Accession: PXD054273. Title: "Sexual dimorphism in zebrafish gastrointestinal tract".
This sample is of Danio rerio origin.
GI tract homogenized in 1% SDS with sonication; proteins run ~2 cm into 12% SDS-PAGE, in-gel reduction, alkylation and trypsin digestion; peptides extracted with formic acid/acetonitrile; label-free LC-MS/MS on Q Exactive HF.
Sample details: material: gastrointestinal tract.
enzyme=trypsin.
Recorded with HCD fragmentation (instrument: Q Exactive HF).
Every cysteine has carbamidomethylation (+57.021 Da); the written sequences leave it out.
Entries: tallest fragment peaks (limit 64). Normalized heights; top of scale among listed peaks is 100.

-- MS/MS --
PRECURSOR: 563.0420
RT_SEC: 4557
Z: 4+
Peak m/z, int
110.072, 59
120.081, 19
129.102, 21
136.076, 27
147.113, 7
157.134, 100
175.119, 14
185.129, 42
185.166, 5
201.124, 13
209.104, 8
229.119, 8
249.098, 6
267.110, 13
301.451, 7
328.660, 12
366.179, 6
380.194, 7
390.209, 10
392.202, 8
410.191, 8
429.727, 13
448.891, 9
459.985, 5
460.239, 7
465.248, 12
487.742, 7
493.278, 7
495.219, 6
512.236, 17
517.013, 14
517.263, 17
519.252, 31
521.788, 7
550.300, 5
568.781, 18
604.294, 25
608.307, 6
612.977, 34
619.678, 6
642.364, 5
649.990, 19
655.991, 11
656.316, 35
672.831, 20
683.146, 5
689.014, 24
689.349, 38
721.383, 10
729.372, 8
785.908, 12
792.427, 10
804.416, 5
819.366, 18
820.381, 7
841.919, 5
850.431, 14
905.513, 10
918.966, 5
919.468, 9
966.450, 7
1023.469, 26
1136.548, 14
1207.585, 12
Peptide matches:
  AIVEHELLHALGFYHEQSR (confidence 0.99)
PTMs: none; Molecular formula: C102H153N29O29; Calculated mass: 2248.1389 Da; Explained intensity: 84%; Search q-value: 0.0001; Neutral mass: 2248.139 Da; Order taken from the database: A1-I2, Q17-S18
Peak assignments: {"110.072": "imm. H", "120.081": "imm. F", "136.076": "imm. Y", "157.134": "a2", "175.119": "y1", "185.129": "b2", "201.124": "int VE-28", "209.104": "int HA", "229.119": "int VE", "249.098": "int EH-18", "267.110": "int EH", "328.660": "y5^2+", "366.179": "int VEH", "380.194": "int HEL", "390.209": "y3", "410.191": "y6^2+", "448.891": "y11^3+", "493.278": "int HELL", "495.219": "int VEHE", "512.236": "y8^2+", "517.013": "y17^4+", "517.263": "y17^4+ M+1", "519.252": "y4", "521.788": "b9^2+", "550.300": "b5", "568.781": "y9^2+", "604.294": "y10^2+", "612.977": "y15^3+", "642.364": "b12^2+", "655.991": "y16^3+", "656.316": "y5", "672.831": "y11^2+", "689.014": "y17^3+", "689.349": "y17^3+ M+1", "729.372": "y12^2+", "785.908": "y13^2+", "792.427": "b7", "819.366": "y6", "841.919": "y14-17^2+", "850.431": "y14^2+", "905.513": "b8", "918.966": "y15^2+", "919.468": "y15^2+ M+1", "966.450": "y7", "1023.469": "y8", "1136.548": "y9", "1207.585": "y10"}